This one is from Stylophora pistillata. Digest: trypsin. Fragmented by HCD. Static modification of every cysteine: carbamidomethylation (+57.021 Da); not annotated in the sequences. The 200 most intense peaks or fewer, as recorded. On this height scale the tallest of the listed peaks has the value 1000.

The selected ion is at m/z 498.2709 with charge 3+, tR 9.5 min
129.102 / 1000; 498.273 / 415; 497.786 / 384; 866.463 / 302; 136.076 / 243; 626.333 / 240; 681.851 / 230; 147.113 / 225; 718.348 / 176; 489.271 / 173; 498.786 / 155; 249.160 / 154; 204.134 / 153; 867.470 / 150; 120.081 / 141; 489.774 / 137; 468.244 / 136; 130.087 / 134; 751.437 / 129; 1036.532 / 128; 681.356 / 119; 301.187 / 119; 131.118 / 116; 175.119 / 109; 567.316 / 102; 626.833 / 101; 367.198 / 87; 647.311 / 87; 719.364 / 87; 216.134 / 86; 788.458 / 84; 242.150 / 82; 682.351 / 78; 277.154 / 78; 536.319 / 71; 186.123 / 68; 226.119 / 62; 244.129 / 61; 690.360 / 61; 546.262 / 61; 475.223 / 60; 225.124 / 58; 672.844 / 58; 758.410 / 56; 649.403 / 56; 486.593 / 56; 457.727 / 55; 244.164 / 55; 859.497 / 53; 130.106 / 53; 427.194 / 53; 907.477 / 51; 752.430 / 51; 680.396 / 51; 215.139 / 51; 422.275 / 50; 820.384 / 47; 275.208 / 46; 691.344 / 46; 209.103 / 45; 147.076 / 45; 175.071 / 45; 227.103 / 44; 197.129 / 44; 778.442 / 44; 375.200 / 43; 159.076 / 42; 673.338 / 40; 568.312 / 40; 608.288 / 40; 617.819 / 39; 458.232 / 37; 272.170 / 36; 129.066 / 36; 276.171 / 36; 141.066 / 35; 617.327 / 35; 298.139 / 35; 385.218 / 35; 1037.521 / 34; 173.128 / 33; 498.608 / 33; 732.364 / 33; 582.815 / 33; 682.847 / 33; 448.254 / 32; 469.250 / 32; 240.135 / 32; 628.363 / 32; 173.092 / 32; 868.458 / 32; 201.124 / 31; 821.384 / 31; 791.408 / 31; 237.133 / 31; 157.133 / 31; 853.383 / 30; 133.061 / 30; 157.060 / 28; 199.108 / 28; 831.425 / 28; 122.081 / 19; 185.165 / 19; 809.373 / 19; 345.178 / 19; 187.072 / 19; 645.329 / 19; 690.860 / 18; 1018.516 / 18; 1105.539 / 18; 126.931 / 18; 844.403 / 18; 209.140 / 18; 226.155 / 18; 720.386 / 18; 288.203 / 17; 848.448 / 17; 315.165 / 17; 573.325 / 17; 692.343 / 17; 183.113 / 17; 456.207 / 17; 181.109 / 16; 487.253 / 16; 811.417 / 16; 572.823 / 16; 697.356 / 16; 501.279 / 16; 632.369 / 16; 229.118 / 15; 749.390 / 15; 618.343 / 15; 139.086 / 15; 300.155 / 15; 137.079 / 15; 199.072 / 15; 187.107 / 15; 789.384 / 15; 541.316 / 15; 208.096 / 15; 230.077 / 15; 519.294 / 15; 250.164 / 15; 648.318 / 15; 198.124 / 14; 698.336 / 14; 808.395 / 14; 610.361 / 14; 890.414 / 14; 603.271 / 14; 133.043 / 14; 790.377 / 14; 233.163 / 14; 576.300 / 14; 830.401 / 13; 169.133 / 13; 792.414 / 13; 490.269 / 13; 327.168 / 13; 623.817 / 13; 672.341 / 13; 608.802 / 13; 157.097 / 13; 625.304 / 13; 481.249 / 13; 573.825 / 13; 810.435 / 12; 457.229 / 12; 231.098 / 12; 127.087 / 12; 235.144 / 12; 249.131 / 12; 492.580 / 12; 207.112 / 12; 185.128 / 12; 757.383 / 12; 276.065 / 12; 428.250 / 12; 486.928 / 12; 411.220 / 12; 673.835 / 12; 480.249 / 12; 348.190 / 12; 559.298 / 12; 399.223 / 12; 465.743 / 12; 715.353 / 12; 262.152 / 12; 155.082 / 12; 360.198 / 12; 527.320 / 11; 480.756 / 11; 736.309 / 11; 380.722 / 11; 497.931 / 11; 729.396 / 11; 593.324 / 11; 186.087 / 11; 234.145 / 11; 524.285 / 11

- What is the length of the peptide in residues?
  12 residues in total.

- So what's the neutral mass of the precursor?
  (m/z − 1.00728) × 3 = 1491.791 Da.

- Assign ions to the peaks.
  120.08 -> immonium F, 129.10 -> y1-H2O, 130.09 -> y1-NH3, 130.11 -> y1-H2O isotope, 147.11 -> y1, 225.12 -> b2-NH3, 242.15 -> b2, 275.21 -> y2, 301.19 -> a3, 327.17 -> internal SKE-H2O, 345.18 -> internal SKE, 375.20 -> internal LNF, 380.72 -> y6-H2O++, 422.28 -> y3, 498.27 -> precursor+++, 498.61 -> precursor+++ isotope, 519.29 -> y4-NH3, 536.32 -> y4, 568.31 -> b5-H2O, 582.82 -> y9++, 617.33 -> y10-H2O++, 617.82 -> y10-NH3++, 626.33 -> y10++, 626.83 -> y10++ isotope, 632.37 -> y5-NH3, 649.40 -> y5, 681.36 -> y11-H2O++, 681.85 -> y11-NH3++, 682.35 -> y11-NH3++ isotope, 682.85 -> y11-NH3++ 2nd isotope, 690.36 -> y11++, 690.86 -> y11++ isotope, 697.36 -> b6-H2O, 698.34 -> b6-NH3, 715.35 -> b6, 778.44 -> y6, 844.40 -> b7, 907.48 -> y7, 1018.52 -> y8-H2O, 1036.53 -> y8

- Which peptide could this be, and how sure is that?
  #1 LQSKEEELNFKK | firm
Apparently also in the isolation window: KDALVTYGK (2+), giving 204.13 -> y2, 244.13 -> b2, 315.17 -> b3, 367.20 -> y3, 428.25 -> b4, 468.24 -> y4, 527.32 -> b5, 567.32 -> y5, 628.36 -> b6, 680.40 -> y6, 751.44 -> y7, 848.45 -> b8, 866.46 -> y8